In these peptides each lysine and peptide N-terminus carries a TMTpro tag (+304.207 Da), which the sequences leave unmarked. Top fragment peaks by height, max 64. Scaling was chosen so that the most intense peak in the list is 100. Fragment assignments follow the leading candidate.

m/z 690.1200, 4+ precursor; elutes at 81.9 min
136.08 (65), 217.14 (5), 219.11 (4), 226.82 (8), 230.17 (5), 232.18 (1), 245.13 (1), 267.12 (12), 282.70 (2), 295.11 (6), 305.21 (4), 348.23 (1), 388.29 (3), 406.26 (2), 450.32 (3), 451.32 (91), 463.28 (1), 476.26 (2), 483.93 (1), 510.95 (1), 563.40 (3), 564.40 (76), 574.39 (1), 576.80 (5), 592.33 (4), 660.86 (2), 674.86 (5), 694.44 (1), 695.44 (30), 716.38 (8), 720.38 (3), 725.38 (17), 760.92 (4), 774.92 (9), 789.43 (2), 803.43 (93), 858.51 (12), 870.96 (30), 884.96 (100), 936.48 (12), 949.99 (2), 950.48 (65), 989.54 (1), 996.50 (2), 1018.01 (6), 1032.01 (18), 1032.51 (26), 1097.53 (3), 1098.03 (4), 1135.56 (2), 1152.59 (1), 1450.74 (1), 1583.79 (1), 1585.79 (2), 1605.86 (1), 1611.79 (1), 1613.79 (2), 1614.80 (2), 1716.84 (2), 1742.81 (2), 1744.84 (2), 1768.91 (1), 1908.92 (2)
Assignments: 451.32 is y1+ +K, 564.40 is y2+ +L, 282.70 is y2++, 695.44 is y3+ +M, 348.23 is y3++, 858.51 is y4+ +Y, 989.54 is y5+ +M, 406.26 is b1+ +T, 463.28 is b2+ +G, 592.33 is b3+ +E, 720.38 is b4+ +Q, 996.50 is b6+ +FE, 1152.59 is b7+ +R, 576.80 is b7++, 674.86 is b9++ +PV, 725.38 is b10++ +T, 774.92 is b11++ +V, 1605.86 is b12+ +G, 803.43 is b12++, 1768.91 is b13+ +Y, 884.96 is b13++, 950.48 is b14++ +M, 1032.01 is b15++ +Y, 1097.53 is b16++ +M, 1135.56 is b7-NH3+, 716.38 is b10-H2O++, 217.14 is ML-CO internal, 245.13 is ML internal, 267.12 is YM-CO internal, 295.11 is YM internal, 136.08 is imm(Y), 305.21 is tag ion, 1032.51 is b15++ iso1, 1098.03 is b16++ iso1
Call: TGEQFERPVTVGYMYMLK
Confidence: confident
PTMs: only the fixed ones; Monoisotopic mass: 2756.4527 Da; Cleavages seen: 15 of 17; Measured neutral mass: 2756.451 Da

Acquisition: The protease here was trypsin. MS used: Orbitrap Fusion Lumos.